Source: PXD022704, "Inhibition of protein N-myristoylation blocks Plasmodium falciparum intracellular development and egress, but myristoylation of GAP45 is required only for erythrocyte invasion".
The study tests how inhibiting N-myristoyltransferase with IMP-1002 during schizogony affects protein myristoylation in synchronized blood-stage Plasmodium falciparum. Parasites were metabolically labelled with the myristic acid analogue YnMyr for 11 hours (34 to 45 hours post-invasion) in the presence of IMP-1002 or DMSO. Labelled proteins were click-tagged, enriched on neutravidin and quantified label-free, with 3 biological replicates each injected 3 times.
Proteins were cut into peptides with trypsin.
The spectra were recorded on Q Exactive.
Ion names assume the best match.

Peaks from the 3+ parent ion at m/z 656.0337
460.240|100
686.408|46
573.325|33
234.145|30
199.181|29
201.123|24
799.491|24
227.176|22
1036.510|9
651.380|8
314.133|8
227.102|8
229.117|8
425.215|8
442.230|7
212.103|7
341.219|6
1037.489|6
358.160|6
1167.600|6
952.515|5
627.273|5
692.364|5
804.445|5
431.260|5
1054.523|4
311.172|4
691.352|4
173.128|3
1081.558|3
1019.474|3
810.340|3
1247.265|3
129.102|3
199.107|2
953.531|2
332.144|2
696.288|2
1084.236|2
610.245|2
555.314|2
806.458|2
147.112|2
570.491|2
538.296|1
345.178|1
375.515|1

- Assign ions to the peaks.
  147.11 = y1 +K; 234.15 = y2 +S; 460.24 = y4 +PE; 573.33 = y5 +I; 686.41 = y6 +I; 799.49 = y7 +I; 227.18 = b2 +LI; 341.22 = b3 +N; 651.38 = b6 +PNV; 1054.52 = b10; 1167.60 = b11 +L; 129.10 = y1-H2O; 345.18 = y3-H2O; 442.23 = y4-H2O; 555.31 = y5-H2O; 1036.51 = b10-H2O; 1037.49 = b10-NH3; 199.18 = a2; 173.13 = int. SL-CO; 199.11 = int. PE-CO; 201.12 = int. SL; 212.10 = int. NP; 227.10 = int. PE; 311.17 = int. PNV; 314.13 = int. PES; 425.22 = int. NPNV; 627.27 = int. PNVNSD

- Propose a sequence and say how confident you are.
  LINPNVNSDSLIIIPESK
How sure: 0.99

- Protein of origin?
  20 kDa chaperonin (PF3D7_1333000, Q8IDZ8), residues 175 to 192.

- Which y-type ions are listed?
  y1, y2, y4, y5, y6 and y7.